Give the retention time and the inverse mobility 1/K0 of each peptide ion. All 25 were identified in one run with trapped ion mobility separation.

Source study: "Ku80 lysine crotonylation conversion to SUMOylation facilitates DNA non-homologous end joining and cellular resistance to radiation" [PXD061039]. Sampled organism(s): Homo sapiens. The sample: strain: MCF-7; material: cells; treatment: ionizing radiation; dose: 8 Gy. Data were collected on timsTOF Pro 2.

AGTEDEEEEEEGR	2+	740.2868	4.6	0.963
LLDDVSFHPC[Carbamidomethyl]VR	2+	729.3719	36.8	1.043
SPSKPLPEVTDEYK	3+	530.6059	17.8	0.798
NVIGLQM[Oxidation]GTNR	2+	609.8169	14.4	0.925
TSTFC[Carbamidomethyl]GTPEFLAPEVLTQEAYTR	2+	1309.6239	74.9	1.341
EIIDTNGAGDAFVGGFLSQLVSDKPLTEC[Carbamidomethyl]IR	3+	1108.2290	84.1	1.132
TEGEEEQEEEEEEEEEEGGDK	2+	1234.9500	11.4	1.178
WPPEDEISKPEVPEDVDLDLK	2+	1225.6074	59.5	1.298
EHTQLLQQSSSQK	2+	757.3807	5.7	1.021
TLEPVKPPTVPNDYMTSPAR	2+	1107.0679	40.1	1.238
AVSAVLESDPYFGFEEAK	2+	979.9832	63.2	1.184
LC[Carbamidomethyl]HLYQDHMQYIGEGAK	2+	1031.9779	22.6	1.219
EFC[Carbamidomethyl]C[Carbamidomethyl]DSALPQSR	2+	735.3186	18.5	1.004
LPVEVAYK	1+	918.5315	23.2	1.133
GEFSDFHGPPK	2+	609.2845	14.2	0.923
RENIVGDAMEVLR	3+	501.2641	46.6	0.824
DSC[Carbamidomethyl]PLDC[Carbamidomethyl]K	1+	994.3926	6.9	1.112
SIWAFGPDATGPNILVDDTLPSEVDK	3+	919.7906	81.2	0.982
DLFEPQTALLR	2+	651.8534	59.3	0.964
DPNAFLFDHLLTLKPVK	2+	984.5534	71.2	1.249
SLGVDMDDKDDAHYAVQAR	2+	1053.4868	23.1	1.220
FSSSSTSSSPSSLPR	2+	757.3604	12.4	0.999
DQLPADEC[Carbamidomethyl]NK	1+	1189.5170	6.7	1.133
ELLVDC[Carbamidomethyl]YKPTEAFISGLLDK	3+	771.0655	78.7	0.945
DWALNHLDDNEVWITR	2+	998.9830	64.0	1.187